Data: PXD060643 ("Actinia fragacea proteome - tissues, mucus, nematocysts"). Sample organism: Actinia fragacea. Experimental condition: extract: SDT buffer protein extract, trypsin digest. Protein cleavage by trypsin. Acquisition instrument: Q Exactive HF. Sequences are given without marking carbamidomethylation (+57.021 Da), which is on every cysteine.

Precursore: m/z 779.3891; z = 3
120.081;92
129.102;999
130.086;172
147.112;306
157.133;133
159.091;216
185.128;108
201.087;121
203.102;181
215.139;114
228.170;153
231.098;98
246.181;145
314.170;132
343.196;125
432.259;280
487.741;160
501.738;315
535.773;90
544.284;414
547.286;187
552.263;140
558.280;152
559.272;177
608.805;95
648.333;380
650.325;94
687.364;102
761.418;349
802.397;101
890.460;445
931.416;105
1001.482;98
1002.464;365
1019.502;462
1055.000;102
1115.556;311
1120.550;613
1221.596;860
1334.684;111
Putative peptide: KVDTDKDEAITTEELTDWVK
Estimated probability: 0.99
Modified residues: none | Elemental formula: C101H162N24O39 | Calculated mass: 2335.1431 Da | Mass error: +1.0 ppm | Share of listed intensity explained: 91% | Backbone bonds with an ion: 16 of 19 | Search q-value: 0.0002 | From protein: Reticulocalbin-3 (LOC116294961, A0A6P8HQ76)
Ion assignments:
- 129.102: y1-18
- 130.086: y1-17
- 147.112: y1
- 157.133: internal AI-28
- 159.091: imm. W
- 185.128: internal AI
- 201.087: internal EA
- 203.102: internal TT
- 215.139: internal IT
- 228.170: b2
- 231.098: internal TE
- 246.181: y2
- 314.170: internal EAI
- 343.196: b3
- 432.259: y3
- 501.738: b9^2
- 547.286: y4
- 552.263: y9-17^2
- 558.280: b10^2
- 559.272: b5
- 608.805: b11^2
- 648.333: y5
- 650.325: b12-18^2
- 687.364: b6
- 761.418: y6
- 802.397: b7
- 890.460: y7
- 1001.482: y8-18
- 1002.464: b9
- 1019.502: y8
- 1055.000: y18^2
- 1115.556: b10
- 1120.550: y9
- 1221.596: y10
- 1334.684: y11